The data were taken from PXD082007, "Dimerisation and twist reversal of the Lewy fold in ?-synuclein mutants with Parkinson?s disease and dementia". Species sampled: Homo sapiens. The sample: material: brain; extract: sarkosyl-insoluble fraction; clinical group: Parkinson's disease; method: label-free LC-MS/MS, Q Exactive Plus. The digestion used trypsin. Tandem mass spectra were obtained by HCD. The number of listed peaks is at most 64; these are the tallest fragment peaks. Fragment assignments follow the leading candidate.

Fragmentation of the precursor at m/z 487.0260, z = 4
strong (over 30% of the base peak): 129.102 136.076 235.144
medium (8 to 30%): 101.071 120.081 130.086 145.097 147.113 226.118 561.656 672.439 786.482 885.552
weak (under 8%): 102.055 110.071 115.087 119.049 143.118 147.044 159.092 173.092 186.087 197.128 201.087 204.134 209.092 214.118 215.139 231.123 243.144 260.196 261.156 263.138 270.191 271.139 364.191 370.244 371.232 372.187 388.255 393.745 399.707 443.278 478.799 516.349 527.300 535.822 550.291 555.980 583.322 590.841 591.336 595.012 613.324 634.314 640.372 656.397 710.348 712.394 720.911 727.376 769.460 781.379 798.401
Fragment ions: 147.113: y1 +K, 260.196: y2 +I, 388.255: y3 +Q, 516.349: y4 +K, 672.439: y6 +GV, 786.482: y7 +N, 393.745: y7²⁺, 885.552: y8 +V, 443.278: y8²⁺, 478.799: y9²⁺ +A, 535.822: y10²⁺ +N, 656.397: y12²⁺ +IQ, 720.911: y13²⁺ +E, 561.656: y15³⁺ +NK, 263.138: b2 +YV, 634.314: b5 +NKE, 129.102: y1-H2O, 130.086: y1-NH3, 370.244: y3-H2O, 371.232: y3-NH3, 769.460: y7-NH3, 527.300: y10-NH3²⁺, 591.336: y11-NH3²⁺, 712.394: y13-NH3²⁺, 235.144: a2, 186.087: internal-NA, 214.118: internal-VN, 243.144: internal-NK, 271.139: internal-VNG, 372.187: internal-NKE, 101.071: imm. Q, 102.055: imm. E, 136.076: imm. Y
Peptide matches:
  YVNKEIQNAVNGVKQIK	near certain, 99%
Elemental formula: C86H145N25O26; Theoretical neutral mass: 1944.0793 Da; Precursor error: -2.2 ppm; Bond coverage: 12 of 16; Organism: Homo sapiens; Precursor neutral mass: 1944.075 Da; Stretches of unproven order: Y1-V2, N3-K4, I6-Q7, G12-V13